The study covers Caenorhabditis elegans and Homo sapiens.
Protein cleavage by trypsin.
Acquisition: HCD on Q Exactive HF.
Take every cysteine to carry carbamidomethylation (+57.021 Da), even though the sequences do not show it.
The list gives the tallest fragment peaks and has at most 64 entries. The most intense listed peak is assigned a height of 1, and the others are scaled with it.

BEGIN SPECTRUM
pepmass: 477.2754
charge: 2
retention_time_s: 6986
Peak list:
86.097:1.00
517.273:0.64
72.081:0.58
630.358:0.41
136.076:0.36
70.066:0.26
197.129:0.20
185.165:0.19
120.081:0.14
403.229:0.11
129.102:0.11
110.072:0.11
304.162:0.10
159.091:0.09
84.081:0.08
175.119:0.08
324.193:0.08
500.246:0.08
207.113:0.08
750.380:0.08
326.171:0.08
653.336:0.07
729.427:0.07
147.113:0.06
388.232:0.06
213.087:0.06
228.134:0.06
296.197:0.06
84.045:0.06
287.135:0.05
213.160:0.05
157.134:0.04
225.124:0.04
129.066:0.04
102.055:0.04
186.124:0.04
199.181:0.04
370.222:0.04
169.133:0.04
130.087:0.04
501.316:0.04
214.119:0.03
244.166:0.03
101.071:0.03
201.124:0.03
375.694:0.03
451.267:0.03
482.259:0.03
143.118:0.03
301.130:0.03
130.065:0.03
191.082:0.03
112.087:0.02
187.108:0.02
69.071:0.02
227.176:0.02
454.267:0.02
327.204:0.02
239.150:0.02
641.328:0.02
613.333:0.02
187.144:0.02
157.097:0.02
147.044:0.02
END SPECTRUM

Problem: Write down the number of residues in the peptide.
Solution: 8 residues in total.

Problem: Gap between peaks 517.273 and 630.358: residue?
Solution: They sit 113.085 apart, and that matches leucine or isoleucine (L/I) (residue mass 113.084).

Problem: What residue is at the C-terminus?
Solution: Glutamate, written E.

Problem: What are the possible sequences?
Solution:
  [-17.0265]-QIVINVRE (prob. 99%)

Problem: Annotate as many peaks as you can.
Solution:
72.081 → immonium V
84.045 → a1
86.097 → immonium L/I
101.071 → immonium Q
102.055 → immonium E
112.087 → immonium R-NH3
185.165 → int. IV-CO
186.124 → int. NV-CO
197.129 → a2
207.113 → b2-H2O
213.160 → int. IV
214.119 → int. NV
225.124 → b2
228.134 → int. IN
287.135 → y2-NH3
296.197 → a3
304.162 → y2
324.193 → b3
327.204 → int. VIN
370.222 → int. NVR
403.229 → y3
500.246 → y4-NH3
517.273 → y4
613.333 → y5-NH3
630.358 → y5
729.427 → y6

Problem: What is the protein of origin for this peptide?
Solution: V-type proton ATPase subunit S1 (vha-19, Q9TYW1, Caenorhabditis elegans), residues 444 to 451.

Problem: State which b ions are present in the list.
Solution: b2 and b3.

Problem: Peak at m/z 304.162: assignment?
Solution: The peak at m/z 304.162 is assigned to y2, which represents the last 2 residues (RE), charge 1+.

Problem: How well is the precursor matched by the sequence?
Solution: The m/z calculates to 477.2744, so the error is +2.2 ppm.